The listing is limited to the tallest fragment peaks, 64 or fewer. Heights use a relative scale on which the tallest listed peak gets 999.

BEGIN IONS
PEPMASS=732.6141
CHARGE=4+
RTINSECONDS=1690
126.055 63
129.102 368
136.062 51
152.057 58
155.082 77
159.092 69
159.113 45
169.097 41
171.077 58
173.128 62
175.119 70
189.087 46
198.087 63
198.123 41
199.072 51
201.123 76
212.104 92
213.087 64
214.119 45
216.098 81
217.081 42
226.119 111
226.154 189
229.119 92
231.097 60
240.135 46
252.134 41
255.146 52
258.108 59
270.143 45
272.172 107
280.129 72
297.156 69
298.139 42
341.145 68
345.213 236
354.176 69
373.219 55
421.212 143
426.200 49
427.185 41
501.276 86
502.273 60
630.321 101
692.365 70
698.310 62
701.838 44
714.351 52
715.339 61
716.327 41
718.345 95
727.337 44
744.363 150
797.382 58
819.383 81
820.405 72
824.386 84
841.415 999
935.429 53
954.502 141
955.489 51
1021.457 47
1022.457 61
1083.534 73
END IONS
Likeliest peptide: QSVETSTSESKKQAPQQELPNEQTPR (good)
PTMs: none; Monoisotopic mass: 2926.4268 Da; Precursor mass error: +0.2 ppm; Cleavages seen: 10 of 25; Protein match: Protein VAC14 homolog (IFM60648_07769, A0ABQ1AR92); Position in protein: 460-485; Neutral mass: 2926.427 Da
Fragment matches: 169.097 is int AP, 171.077 is int TS-H2O, 175.119 is y1, 189.087 is int TS, 198.087 is b2-H2O, 198.123 is int PQ-CO, 199.072 is b2-NH3, 201.123 is int VE-CO, 212.104 is int PN, 213.087 is int ET-H2O, 216.098 is b2, 217.081 is int SE, 226.119 is int PQ, 229.119 is int VE, 231.097 is int ET, 255.146 is y2-NH3, 258.108 is int QE, 272.172 is y2, 297.156 is b3-H2O, 298.139 is b3-NH3, 341.145 is int PNE, 354.176 is int PQQ, 373.219 is y3, 421.212 is y7²⁺, 426.200 is b4-H2O, 427.185 is b4-NH3, 501.276 is y4, 630.321 is y5, 701.838 is b13-H2O²⁺, 727.337 is y6-NH3, 744.363 is y6, 824.386 is y7-NH3, 841.415 is y7, 954.502 is y8, 1083.534 is y9

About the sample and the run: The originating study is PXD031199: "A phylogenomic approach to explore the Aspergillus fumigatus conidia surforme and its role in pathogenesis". Experimental condition: material: conidial surface peptides (trypsin shaving); medium: potato dextrose agar. Digest: trypsin. The mass spectrometer was Q Exactive HF.